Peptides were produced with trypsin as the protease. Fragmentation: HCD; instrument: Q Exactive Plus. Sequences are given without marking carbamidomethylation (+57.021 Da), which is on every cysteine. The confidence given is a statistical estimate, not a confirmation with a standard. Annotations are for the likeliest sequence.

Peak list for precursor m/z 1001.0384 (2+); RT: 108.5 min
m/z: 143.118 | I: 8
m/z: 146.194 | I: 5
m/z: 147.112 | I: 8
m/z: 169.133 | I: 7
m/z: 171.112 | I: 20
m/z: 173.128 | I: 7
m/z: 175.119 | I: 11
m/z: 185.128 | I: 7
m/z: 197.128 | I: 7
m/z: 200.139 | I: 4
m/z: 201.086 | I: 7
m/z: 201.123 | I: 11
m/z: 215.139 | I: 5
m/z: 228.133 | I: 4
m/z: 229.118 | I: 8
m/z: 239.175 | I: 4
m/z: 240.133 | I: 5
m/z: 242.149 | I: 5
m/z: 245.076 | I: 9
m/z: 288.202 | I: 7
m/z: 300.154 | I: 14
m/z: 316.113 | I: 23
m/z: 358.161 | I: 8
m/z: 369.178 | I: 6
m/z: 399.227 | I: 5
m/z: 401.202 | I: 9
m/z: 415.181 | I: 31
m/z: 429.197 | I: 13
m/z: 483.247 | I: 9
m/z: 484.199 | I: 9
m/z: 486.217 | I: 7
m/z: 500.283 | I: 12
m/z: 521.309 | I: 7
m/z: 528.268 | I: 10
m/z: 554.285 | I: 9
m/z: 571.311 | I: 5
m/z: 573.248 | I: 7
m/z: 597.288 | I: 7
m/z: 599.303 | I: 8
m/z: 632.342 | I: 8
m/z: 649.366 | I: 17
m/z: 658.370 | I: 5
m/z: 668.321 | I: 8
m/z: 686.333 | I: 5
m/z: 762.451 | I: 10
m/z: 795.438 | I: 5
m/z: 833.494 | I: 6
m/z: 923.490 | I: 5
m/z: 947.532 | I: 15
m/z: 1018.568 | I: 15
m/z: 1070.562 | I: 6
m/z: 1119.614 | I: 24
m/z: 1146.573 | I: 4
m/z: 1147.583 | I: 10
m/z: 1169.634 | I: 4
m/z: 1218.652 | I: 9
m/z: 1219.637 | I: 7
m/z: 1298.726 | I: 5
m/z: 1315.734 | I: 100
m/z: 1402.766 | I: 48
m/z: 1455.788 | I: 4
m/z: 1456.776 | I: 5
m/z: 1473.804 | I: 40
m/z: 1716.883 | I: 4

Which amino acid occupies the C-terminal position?
Lysine, written K.

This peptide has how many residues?
Residues: 19.

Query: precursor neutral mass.
In daltons, 2000.062, from (m/z − 1.00728) × 2.

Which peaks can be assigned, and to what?
y1 +K (147.112), y4 +QFV (521.309), y5 +Q (649.366), y6 +I (762.451), y7 +A (833.494), y8 +N (947.532), y9 +A (1018.568), y10 +T (1119.614), y12 +PV (1315.734), y12^2 (658.370), y13 +S (1402.766), y14 +A (1473.804), b2 +VA (171.112), b3 +E (300.154), b4 +D (415.181), b5 +I (528.268), b6 +A (599.303), b7 +S (686.333), y5-NH3 (632.342), y14-H2O (1455.788), y14-NH3 (1456.776), b7-H2O (668.321), a2 (143.118), a6 (571.311), internal PV-CO (169.133), internal VT-CO (173.128), internal IA (185.128), internal PV (197.128), internal AE (201.086), internal VT (201.123), internal DI (229.118), internal IQ (242.149), internal ED (245.076), internal AED (316.113), internal EDI (358.161), internal AEDI (429.197)

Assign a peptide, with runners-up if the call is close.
{"VAEDIASPVTANAIQQFVK": "confident"}

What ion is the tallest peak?
The ion y12 gives the peak at m/z 1315.734; it corresponds to the last 12 residues (PVTANAIQQFVK), charge 1+.

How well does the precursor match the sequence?
m/z calculated: 1001.0362. Resulting error: +2.2 ppm.

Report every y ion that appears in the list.
y1, y4, y5, y6, y7, y8, y9, y10, y12, y13 and y14.